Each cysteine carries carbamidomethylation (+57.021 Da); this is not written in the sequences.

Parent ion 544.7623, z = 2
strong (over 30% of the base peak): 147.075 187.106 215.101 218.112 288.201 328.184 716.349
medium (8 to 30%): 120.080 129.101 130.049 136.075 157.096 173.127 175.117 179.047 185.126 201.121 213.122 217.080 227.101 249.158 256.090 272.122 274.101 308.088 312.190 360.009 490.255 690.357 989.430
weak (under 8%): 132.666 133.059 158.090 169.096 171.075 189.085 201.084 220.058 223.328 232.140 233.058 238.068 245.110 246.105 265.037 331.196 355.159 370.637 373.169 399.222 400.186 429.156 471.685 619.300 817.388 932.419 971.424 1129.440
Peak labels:
  175.117 y1 +R
  288.201 y2 +I
  490.255 y4 +SD
  619.300 y5 +E
  716.349 y6 +P
  932.419 y8 +DT
  157.096 b2 +VG
  272.122 b3 +D
  373.169 b4 +T
  158.090 y1-NH3
  355.159 b4-H2O
  129.101 a2
  256.090 GDT-H2O internal
  274.101 GDT internal
  429.156 PESD internal
Peptide candidates:
#1 VGDTPESDIR | confident
Mass error: -4.1 ppm
Matched intensity: 33%
Cleavages seen: 7 of 9
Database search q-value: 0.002
Source protein: Phosphatidyl synthase (DASC09_042110, A0AAV5QQN8)
Stretches of unproven order: V1-G2, S7-D8

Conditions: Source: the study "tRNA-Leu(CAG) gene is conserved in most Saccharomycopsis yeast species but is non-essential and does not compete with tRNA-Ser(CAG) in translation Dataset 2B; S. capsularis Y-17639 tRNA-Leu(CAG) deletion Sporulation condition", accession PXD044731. This one is from Saccharomycopsis capsularis. Sample conditions: strain: NRRL Y-17639; genotype: tRNA-Leu(CAG) deletion; material: cells; treatment: sporulation condition; medium: YM agar; time: 24 days at 25 °C. Cleaved with trypsin. The instrument was Q Exactive. Where isotope peaks gave a fragment's charge, it was converted to its singly charged m/z.